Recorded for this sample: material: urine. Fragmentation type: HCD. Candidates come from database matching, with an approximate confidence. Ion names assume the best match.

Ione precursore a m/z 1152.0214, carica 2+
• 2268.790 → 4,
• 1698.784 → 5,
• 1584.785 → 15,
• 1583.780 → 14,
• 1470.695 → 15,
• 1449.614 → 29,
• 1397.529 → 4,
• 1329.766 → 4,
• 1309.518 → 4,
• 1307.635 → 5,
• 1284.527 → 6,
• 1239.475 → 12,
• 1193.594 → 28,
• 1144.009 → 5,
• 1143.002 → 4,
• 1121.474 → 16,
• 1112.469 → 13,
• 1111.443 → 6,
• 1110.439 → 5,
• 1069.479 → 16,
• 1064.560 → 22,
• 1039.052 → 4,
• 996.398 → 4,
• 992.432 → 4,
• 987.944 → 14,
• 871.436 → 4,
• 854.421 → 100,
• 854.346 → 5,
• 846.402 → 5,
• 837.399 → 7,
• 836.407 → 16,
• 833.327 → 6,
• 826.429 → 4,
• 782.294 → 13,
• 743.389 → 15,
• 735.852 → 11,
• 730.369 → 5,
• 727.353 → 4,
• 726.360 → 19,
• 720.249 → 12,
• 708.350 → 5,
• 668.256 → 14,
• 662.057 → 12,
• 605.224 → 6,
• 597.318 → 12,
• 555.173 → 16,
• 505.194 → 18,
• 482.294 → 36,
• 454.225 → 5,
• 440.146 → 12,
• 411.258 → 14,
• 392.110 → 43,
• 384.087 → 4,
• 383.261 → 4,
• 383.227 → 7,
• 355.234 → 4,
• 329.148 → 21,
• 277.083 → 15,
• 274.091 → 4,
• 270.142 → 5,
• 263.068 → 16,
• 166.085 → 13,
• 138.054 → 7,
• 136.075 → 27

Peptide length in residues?
19 residues.

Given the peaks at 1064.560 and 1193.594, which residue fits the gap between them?
They sit 129.034 apart, and that matches glutamate (E) (residue mass 129.043).

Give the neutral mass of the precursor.
2302.028 Da. Working: subtract the proton mass 1.00728 from the m/z, then multiply by 2.

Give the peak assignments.
imm. Y at 136.075 | y1+ at 166.085 | int DM(ox) at 263.068 | b3+ at 270.142 | int M(ox)E at 277.083 | y2+ at 329.148 | a4+ at 355.234 | b4+ at 383.227 | int DM(ox)E at 392.110 | int PTLV at 411.258 | int M(ox)EY at 440.146 | int PLEN at 454.225 | b5+ at 482.294 | int LDM(ox)E at 505.194 | int DM(ox)EY at 555.173 | b6+ at 597.318 | y4+ at 605.224 | b7-H2O+ at 708.350 | y5+ at 720.249 | b7+ at 726.360 | int PLENYL at 730.369 | a8+ at 826.429 | y6+ at 833.327 | b8-H2O+ at 836.407 | b8-NH3+ at 837.399 | b8+ at 854.421 | y7+ at 996.398 | b10+ at 1064.560 | y8+ at 1110.439 | y8+ iso1 at 1111.443 | prec-H2O++ at 1143.002 | b11+ at 1193.594 | y9+ at 1239.475 | b12+ at 1307.635 | y11+ at 1449.614 | b13+ at 1470.695 | b14+ at 1583.780 | b14+ iso1 at 1584.785

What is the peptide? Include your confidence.
APTLVDEQPLENYLDM(ox)EYF
Estimated confidence: 0.99